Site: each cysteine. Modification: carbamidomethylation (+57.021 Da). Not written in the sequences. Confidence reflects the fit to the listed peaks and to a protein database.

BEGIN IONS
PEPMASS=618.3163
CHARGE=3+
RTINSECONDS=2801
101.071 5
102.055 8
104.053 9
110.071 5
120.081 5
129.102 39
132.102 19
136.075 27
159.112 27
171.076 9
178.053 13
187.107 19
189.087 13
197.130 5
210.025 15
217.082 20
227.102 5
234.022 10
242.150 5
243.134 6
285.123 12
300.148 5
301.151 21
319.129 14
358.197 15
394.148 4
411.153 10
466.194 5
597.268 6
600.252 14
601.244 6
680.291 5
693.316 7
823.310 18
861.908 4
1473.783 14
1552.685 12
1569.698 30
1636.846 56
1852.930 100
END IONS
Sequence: TDYGKDLMEKVKSPEL
ID confidence: probable, 90%
Competing matches: n/a
Chemical formula: C81H133N19O28S
Calculated mass: 1851.9288 Da
Error: -0.9 ppm
Source protein: Apolipoprotein A-II (APOA2, P02652)
Protein's organism: Homo sapiens
Observed mass: 1851.927 Da
Residues whose order the peaks leave open: T1-D2, G4-D6, L7-S13, P14-E15
Assigned peaks:
ion	m/z
y1+	132.102
y3+	358.197
y13+	1473.783
y14+	1636.846
b2+	217.082
b6+	680.291
y2-H2O+	243.134
a2+	189.087
prec+	1852.930
internal-GKD	301.151
E immonium	102.055
M immonium	104.053
Y immonium	136.075

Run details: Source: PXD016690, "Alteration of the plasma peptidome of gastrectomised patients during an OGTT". In terms of species, the sample is from Homo sapiens. Conditions of this sample: material: blood plasma; extract: acetonitrile precipitation and HLB solid-phase extraction (peptides). The experiment did not involve protease digestion of the sample. Tandem mass spectra were obtained on Q Exactive.